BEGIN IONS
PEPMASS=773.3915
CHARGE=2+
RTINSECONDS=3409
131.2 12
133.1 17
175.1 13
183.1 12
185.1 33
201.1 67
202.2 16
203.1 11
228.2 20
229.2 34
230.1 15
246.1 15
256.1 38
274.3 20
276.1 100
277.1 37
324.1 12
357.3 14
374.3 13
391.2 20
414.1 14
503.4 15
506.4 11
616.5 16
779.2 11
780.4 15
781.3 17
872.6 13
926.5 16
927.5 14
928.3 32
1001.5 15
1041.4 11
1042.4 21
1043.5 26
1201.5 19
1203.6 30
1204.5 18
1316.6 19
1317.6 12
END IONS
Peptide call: DSAASLEQQLEQVK
ID confidence: 99%
PTMs: none
Calculated mass: 1544.7682 Da
Precursor mass error: +0.1 ppm
Intensity explained: 37%
Backbone bonds with an ion: 7 of 13
Protein: Golgin subfamily A member 3 (GOLGA3, Q08378)
Observed mass: 1544.768 Da
Cleavage: one end was not made by the enzyme
Annotation:
256.1: b3-H2O
229.2: y2-NH3
185.1: b2-H2O
1043.5: b10
228.2: y2-H2O
274.3: b3
1201.5: y10
616.5: y5
1001.5: y8
503.4: y4
246.1: y2 or a3
357.3: y3-NH3
414.1: b5-H2O
175.1: a2
872.6: y7
374.3: y3

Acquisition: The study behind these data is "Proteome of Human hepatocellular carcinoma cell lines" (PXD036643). The specimen is from Homo sapiens. Experimental condition: run type: fraction series; strain: HCCLM3; material: cultured cells; health: hepatocellular carcinoma; medium: DMEM with 10% fetal bovine serum; extract: whole-cell lysate tryptic peptides, high-pH reversed-phase fractionated; fraction: 2. Cleavage enzyme: trypsin. Measured on Q Exactive HF (HCD). MS2 resolution: low (0.5 m/z tolerance).